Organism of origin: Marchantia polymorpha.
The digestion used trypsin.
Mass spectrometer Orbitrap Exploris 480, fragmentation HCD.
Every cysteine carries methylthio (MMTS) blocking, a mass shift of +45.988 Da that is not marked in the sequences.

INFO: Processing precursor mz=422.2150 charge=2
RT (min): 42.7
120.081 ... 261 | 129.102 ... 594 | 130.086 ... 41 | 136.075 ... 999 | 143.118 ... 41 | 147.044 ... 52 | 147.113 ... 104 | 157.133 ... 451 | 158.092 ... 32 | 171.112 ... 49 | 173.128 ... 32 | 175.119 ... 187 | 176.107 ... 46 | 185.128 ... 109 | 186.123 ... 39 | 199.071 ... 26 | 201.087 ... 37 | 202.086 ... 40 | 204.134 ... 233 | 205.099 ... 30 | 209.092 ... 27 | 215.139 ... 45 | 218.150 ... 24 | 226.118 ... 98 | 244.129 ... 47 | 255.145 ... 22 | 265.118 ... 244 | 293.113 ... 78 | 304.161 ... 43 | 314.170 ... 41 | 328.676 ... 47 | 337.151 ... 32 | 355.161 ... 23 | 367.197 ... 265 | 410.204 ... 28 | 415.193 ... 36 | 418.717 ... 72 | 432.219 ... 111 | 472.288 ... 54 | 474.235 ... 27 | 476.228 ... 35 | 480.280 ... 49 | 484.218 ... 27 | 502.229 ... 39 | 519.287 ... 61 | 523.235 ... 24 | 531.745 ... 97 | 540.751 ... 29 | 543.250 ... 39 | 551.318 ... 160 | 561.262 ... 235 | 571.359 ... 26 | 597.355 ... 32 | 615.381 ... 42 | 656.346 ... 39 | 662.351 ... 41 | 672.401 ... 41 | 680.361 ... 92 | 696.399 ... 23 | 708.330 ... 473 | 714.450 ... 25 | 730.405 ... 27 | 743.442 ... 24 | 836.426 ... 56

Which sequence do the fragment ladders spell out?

With a charge of 2+, the precursor at m/z 422.2150 amounts to 842.415 Da as a neutral molecule.

y series, C-terminal residue first, counted from water plus a proton (19.018):
y1 147.113: +128.095 = K
y2 204.134: +57.021 = G
y3 367.197: +163.063 = Y
y4 480.280: +113.083 = L/I
y5 551.318: +71.038 = A
y6 680.361: +129.043 = E
MH+ minus the last y ion: 163.06 = Y

So the match is YEALYGK, and its mass works out to 842.417 Da. The steps do not tell L from I, so the letters chosen there are not shown by the ladders.

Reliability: 0.99
Fragment annotation: y1 +K at 147.113, y2 +G at 204.134, y3 +Y at 367.197, y4 +L at 480.280, y5 +A at 551.318, y6 +E at 680.361, b2 +YE at 293.113, y1-H2O at 129.102, y1-NH3 at 130.086, y2-H2O at 186.123, y6-H2O at 662.351, a2 at 265.118, EAL internal at 314.170, imm(Y) at 136.075